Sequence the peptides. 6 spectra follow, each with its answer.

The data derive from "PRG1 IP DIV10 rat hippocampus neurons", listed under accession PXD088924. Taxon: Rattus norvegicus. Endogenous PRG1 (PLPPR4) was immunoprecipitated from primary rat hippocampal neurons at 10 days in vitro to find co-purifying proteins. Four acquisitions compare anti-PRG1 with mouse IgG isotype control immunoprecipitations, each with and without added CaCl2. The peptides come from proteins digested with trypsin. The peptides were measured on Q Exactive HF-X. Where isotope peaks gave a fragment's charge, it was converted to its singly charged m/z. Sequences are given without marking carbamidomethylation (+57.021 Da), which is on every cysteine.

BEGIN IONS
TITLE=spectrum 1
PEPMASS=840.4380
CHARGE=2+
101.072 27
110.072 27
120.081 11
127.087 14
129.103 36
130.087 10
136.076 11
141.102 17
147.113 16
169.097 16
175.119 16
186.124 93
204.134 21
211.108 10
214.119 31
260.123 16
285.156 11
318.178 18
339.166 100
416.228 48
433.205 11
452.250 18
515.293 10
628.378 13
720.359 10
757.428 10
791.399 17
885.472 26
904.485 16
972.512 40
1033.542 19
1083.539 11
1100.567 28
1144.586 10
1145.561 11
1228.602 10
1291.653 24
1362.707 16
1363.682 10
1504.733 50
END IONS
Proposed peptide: DRTYLAALETLDNGK
Confidence: high
Also possible: none close
Molecular formula: C72H118N20O26
Precursor mass error: +5.3 ppm
Protein's organism: Rattus norvegicus
Observed mass: 1678.861 Da
Residues the ladder does not order: D1-A6, T10-L11
Peak annotations: 147.113 (y1), 204.134 (y2), 318.178 (y3), 433.205 (y4), 720.359 (b6), 791.399 (b7), 904.485 (b8), 1033.542 (b9), 1362.707 (b12), 129.103 (y1-H2O), 130.087 (y1-NH3), 186.124 (y2-H2O), 136.076 (immonium Y)

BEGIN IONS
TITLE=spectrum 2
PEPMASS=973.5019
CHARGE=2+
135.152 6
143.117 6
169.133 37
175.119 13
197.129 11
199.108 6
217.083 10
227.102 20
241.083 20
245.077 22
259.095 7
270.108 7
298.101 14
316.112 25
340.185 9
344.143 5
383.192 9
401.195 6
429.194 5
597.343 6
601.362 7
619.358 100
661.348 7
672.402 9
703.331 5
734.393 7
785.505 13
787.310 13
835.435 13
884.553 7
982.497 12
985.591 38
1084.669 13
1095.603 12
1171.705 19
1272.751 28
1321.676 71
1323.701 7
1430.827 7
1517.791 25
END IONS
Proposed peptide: DEVGDGTTSVTVLAAELLR
Confidence: high
Also possible: none close
Molecular formula: C82H140N22O32
Precursor mass error: -5.7 ppm
Protein's organism: Rattus norvegicus
Observed mass: 1944.989 Da
Specificity: one end was not made by the enzyme
Residues the ladder does not order: D1-E2, G4-D5, G6-T7, V12-L13, A15-L18
Peak annotations: 175.119 (y1), 601.362 (y5), 672.402 (y6), 884.553 (y8), 985.591 (y9), 1084.669 (y10), 1171.705 (y11), 1272.751 (y12), 1430.827 (y14), 245.077 (b2), 344.143 (b3), 217.083 (a2)

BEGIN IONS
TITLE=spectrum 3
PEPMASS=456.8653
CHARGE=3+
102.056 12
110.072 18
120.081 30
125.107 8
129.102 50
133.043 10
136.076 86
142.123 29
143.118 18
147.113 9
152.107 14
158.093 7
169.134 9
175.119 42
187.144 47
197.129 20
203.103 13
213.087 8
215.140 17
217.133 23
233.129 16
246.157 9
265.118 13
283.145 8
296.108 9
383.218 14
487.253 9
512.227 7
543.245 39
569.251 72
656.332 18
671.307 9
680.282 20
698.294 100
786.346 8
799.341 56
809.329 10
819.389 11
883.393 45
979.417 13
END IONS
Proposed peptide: PYECYICHAR
Confidence: very high
Also possible: none close
Molecular formula: C59H85N17O17S2
Precursor mass error: -0.7 ppm
Protein's organism: Rattus norvegicus
Observed mass: 1367.574 Da
Residues the ladder does not order: P1-E3
Peak annotations: 175.119 (y1), 246.157 (y2), 383.218 (y3), 543.245 (y4), 656.332 (y5), 819.389 (y6), 979.417 (y7), 158.093 (y1-NH3), 233.129 (a2), 102.056 (immonium E), 110.072 (immonium H), 133.043 (immonium C(cam)), 136.076 (immonium Y)

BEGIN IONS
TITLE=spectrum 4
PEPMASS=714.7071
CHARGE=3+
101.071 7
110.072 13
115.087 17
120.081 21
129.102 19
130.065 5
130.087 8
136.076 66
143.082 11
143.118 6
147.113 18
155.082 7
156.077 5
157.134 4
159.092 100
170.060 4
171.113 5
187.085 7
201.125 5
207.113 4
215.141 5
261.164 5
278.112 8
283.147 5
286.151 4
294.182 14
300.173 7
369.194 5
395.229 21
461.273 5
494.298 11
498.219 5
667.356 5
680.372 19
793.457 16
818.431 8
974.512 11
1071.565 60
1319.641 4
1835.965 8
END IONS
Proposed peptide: AAYNLVRDDGSSVIWVTFK with an M+1 precursor
Confidence: high
Also possible: none close
Molecular formula: C98H149N25O29
Protein's organism: Rattus norvegicus
Observed mass: 2141.099 Da (M+1 peak)
Residues the ladder does not order: N4-V13
Peak annotations: 147.113 (y1), 294.182 (y2), 395.229 (y3), 494.298 (y4), 680.372 (y5), 793.457 (y6), 1835.965 (y16), 143.082 (b2), 129.102 (y1-H2O), 130.087 (y1-NH3), 115.087 (a2), 201.125 (VT internal), 278.112 (YN internal), 300.173 (IW internal), 120.081 (immonium F), 136.076 (immonium Y), 159.092 (immonium W)

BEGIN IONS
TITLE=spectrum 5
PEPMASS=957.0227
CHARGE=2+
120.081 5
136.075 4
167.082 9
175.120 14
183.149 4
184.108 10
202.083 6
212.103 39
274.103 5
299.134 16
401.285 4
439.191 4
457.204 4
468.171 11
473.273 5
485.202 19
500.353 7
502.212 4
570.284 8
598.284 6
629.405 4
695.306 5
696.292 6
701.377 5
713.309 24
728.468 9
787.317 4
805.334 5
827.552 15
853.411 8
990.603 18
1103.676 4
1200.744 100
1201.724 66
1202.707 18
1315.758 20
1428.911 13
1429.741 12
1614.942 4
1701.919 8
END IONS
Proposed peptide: PNSGELDPLYVVEVLLR
Confidence: very high
Also possible: none close
Molecular formula: C87H141N21O27
Precursor mass error: +0.1 ppm
Protein's organism: Rattus norvegicus
Observed mass: 1912.031 Da
Residues the ladder does not order: P1-N2, G4-E5, Y10-V11
Peak annotations: 175.120 (y1), 401.285 (y3), 500.353 (y4), 629.405 (y5), 728.468 (y6), 990.603 (y8), 1103.676 (y9), 1200.744 (y10), 1315.758 (y11), 1614.942 (y14), 1701.919 (y15), 212.103 (b2), 299.134 (b3), 485.202 (b5), 598.284 (b6), 713.309 (b7), 468.171 (b5-NH3), 695.306 (b7-H2O), 696.292 (b7-NH3), 184.108 (a2), 457.204 (a5), 202.083 (NS internal), 274.103 (SGE internal), 473.273 (PLYV internal), 136.075 (immonium Y)

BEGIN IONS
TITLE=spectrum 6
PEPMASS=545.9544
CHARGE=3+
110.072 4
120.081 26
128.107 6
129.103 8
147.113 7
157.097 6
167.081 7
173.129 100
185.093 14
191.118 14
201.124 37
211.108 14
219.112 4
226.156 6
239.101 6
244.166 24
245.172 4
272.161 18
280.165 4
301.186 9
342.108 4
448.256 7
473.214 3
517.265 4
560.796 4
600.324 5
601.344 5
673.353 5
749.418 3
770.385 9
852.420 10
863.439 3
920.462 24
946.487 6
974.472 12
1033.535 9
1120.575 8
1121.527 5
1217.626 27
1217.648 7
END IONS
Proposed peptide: SIAFPSIGSGRN[Deamidated]GFPK
Confidence: high
Also possible: none close
Molecular formula: C74H114N20O22
Precursor mass error: -0.2 ppm
Protein's organism: Rattus norvegicus
Observed mass: 1634.841 Da
Residues the ladder does not order: S1-I2, S9-N12, G13-F14
Peak annotations: 147.113 (y1), 244.166 (y2), 448.256 (y4), 863.439 (y8), 920.462 (y9), 1033.535 (y10), 1120.575 (y11), 560.796 (y11++), 1217.626 (y12), 201.124 (b2), 272.161 (b3), 129.103 (y1-H2O), 226.156 (y2-H2O), 173.129 (a2), 157.097 (PS-CO internal), 167.081 (PS-H2O internal), 185.093 (PS internal), 191.118 (AF-CO internal), 219.112 (AF internal), 120.081 (immonium F)